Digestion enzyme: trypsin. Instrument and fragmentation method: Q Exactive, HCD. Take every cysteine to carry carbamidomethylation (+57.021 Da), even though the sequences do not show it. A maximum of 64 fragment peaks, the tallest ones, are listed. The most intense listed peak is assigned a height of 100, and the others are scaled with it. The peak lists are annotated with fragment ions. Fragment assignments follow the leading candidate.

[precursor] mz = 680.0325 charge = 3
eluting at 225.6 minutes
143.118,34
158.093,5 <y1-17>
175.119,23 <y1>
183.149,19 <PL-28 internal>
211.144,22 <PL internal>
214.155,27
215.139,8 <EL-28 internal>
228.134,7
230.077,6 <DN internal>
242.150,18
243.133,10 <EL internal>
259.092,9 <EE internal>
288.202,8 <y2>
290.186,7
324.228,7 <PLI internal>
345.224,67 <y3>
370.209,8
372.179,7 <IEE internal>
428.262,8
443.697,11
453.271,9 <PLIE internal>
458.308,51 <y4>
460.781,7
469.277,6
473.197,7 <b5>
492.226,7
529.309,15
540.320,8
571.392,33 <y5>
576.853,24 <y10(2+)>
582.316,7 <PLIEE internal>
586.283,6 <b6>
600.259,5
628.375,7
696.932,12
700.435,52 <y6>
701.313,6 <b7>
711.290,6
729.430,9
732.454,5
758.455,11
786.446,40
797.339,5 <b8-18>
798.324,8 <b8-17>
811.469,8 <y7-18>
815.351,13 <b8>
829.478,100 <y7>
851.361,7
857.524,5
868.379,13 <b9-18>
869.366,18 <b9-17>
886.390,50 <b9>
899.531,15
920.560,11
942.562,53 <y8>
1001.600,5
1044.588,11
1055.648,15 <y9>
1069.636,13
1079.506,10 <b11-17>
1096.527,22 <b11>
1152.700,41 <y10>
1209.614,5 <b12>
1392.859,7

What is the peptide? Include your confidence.
ASQGELDNAPLIEEILGLR
Probability correct: 99%